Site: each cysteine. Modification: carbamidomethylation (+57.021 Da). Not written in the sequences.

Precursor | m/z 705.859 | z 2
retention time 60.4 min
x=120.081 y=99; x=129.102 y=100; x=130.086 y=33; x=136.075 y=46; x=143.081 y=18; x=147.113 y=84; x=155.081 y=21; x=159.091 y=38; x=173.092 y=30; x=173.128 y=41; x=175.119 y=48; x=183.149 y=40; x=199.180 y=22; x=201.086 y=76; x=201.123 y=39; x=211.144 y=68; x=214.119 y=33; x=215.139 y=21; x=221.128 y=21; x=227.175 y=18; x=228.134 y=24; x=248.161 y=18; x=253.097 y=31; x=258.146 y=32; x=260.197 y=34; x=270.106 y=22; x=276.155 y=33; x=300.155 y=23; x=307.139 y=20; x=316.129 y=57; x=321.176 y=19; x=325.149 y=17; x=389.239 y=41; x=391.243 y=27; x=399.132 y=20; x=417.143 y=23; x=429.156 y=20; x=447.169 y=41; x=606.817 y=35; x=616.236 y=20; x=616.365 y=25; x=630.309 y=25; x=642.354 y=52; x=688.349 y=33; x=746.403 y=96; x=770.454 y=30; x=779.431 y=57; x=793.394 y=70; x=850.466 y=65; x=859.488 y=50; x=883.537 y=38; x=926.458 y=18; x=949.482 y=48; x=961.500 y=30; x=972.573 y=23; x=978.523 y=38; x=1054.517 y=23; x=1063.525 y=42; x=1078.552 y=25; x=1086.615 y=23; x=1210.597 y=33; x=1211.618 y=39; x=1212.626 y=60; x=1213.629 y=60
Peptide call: VTFNGVTEELSSK, secure
Modified residues: none; Elemental formula: C61H99N15O23; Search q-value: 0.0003; From protein: Flagellar hook-associated protein 2 (Ferpe_0199, H9UA07); Location: 347-359; Observed mass: 1409.703 Da; Residues whose order the peaks leave open: V1-T2, G5-V6, T7-L10
Ions assigned: y1 147.113, y3 321.176, y7 793.394, y9 949.482, y10 1063.525, y11 1210.597, b2 201.123, y1-H2O 129.102, y1-NH3 130.086, a2 173.128, int GVT 258.146, imm. F 120.081
Likely interfering peptide: EGTM[+15.9949]QAYNILEK/2 at m/z 706.84, with y2 276.155, y3 389.239, y5 616.365, y6 779.431, y7 850.466, y8 978.523

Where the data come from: The sample was taken from Fervidobacterium pennivorans DSM 9078. The proteins had been digested by trypsin. Note that the instrument was Orbitrap Exploris 480.